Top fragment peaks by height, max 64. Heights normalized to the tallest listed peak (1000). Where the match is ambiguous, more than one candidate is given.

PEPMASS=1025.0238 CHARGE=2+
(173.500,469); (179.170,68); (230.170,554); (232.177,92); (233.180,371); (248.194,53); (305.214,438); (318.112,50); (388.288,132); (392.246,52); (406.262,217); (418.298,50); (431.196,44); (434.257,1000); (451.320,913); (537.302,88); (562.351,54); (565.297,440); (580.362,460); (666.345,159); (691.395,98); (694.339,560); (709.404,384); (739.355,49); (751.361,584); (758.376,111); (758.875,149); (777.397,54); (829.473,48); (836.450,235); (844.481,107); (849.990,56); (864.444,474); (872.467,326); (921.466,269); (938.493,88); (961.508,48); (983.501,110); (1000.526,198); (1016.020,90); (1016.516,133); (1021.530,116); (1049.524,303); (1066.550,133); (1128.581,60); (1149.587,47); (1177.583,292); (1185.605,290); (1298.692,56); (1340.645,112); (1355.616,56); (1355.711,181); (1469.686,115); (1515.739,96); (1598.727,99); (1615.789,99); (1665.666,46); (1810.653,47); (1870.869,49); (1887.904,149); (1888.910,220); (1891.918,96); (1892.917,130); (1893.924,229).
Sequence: [TMTpro]-EMEGLGQQYEEK[TMTpro]
Certainty: 0.99
Competing matches: none found
Monoisotopic mass: 2048.0382 Da
Precursor error: -2.5 ppm
Cleavages seen: 11 of 11
Protein match: Myosin-11 (Fragments) (Myh11, Q63862)
Residues: 755-766
Measured neutral mass: 2048.033 Da
Residues whose order the peaks leave open: none
Peak annotations:
451.320 → y1
580.362 → y2
709.404 → y3
872.467 → y4
1000.526 → y5
1128.581 → y6
1185.605 → y7
1298.692 → y8
1355.711 → y9
1615.789 → y11
434.257 → b1
565.297 → b2
694.339 → b3
751.361 → b4
864.444 → b5
921.466 → b6
1049.524 → b7
1177.583 → b8
1340.645 → b9
1469.686 → b10
1598.727 → b11
562.351 → y2-H2O
691.395 → y3-H2O
983.501 → y5-NH3
406.262 → a1
537.302 → a2
666.345 → a3
836.450 → a5
1021.530 → a7
1149.587 → a8
1016.020 → precursor-H2O(2+)
1016.516 → precursor-NH3(2+)
318.112 → int MEG
431.196 → int MEGL
305.214 → cleaved tag

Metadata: Species: Rattus norvegicus. Sample conditions: material: whole brain. Proteolysis was carried out with trypsin. Instrument: Orbitrap Fusion (fragmentation by HCD).